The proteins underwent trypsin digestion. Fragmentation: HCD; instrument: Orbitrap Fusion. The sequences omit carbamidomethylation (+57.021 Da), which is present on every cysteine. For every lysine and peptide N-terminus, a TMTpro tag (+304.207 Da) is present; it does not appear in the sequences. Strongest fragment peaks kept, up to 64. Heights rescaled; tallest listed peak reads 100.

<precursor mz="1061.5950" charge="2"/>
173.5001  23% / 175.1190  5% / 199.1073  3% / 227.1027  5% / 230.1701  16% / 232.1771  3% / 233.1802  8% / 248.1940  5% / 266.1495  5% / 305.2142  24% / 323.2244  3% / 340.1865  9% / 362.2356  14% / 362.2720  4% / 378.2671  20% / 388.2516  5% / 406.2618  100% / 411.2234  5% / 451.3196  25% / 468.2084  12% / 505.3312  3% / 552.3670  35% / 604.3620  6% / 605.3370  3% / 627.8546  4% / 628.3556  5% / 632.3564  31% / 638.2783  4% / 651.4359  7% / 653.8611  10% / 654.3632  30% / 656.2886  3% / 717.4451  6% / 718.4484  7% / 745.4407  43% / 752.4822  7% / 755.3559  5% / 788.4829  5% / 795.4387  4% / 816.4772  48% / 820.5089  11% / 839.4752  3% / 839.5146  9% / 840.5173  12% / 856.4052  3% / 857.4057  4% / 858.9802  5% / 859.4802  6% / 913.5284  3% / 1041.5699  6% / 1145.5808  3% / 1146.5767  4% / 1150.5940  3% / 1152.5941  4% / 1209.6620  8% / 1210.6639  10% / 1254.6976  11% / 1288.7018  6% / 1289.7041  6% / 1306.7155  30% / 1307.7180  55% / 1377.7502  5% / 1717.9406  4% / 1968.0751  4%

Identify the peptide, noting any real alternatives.
TPELAPPASDSTVTK (secure)

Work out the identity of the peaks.
199.1073 → int PE-CO
227.1027 → int PE
266.1495 → int APP
305.2142 → whole tag
340.1865 → int PEL
378.2671 → a1
406.2618 → b1
411.2234 → int PELA
451.3196 → y1
468.2084 → int PPASD
552.3670 → y2
604.3620 → a3
605.3370 → y9^2
632.3564 → b3
651.4359 → y3
653.8611 → y10^2
717.4451 → a4
745.4407 → b4
752.4822 → y4
788.4829 → a5
816.4772 → b5
839.5146 → y5
913.5284 → b6
1041.5699 → y7
1209.6620 → y9
1210.6639 → y9 M+1
1288.7018 → y10-H2O
1289.7041 → y10-H2O M+1
1306.7155 → y10
1377.7502 → y11

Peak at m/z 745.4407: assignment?
m/z 745.4407 is due to b4, that is, the first 4 residues (TPEL), charge 1+.

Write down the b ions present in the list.
b1, b3, b4, b5 and b6.

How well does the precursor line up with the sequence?
Calculated m/z: 1061.5980; error: -2.8 ppm.

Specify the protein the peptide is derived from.
Serine/threonine-protein kinase N2 (Pkn2, O08874), residues 552 to 566.